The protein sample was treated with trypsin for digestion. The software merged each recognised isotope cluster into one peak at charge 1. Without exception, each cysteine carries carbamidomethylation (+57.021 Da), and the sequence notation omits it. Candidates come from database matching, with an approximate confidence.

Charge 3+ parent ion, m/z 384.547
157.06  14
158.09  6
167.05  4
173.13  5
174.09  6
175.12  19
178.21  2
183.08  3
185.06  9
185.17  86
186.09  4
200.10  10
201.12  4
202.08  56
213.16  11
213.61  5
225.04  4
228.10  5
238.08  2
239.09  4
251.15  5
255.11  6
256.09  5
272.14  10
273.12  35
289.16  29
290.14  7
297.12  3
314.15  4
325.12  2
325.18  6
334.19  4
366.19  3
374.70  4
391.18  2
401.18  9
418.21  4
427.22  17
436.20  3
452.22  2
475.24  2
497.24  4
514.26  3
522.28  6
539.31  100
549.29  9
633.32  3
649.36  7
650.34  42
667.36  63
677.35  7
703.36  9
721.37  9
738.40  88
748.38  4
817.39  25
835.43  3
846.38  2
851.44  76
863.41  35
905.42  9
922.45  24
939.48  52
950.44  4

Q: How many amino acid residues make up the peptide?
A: Number of residues: 10.

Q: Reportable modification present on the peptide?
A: No, none to report.

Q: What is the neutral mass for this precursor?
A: 1150.619 Da. Working: subtract the proton mass 1.00728 from the m/z, then multiply by 3.

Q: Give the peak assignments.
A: 175.12 [y1]; 289.16 [y2]; 213.61 [y3^2+]; 539.31 [y4]; 667.36 [y5]; 334.19 [y5^2+]; 738.40 [y6]; 939.48 [y8]; 213.16 [b2]; 158.09 [y1-NH3]; 272.14 [y2-NH3]; 522.28 [y4-NH3]; 650.34 [y5-NH3]; 721.37 [y6-NH3]; 418.21 [y7-NH3^2+]; 922.45 [y8-NH3]; 185.17 [a2]; 173.13 [int IS-CO]; 174.09 [int SN-CO]; 186.09 [int NA]; 200.10 [int AQ]; 201.12 [int IS]; 202.08 [int SN]; 251.15 [int LH]; 255.11 [int SNA-H2O]; 273.12 [int SNA]; 314.15 [int NAQ]; 401.18 [int SNAQ]

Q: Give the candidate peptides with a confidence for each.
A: VISNAQLHNR
P(correct): 99%
Other candidates: none found

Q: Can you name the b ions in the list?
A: b2.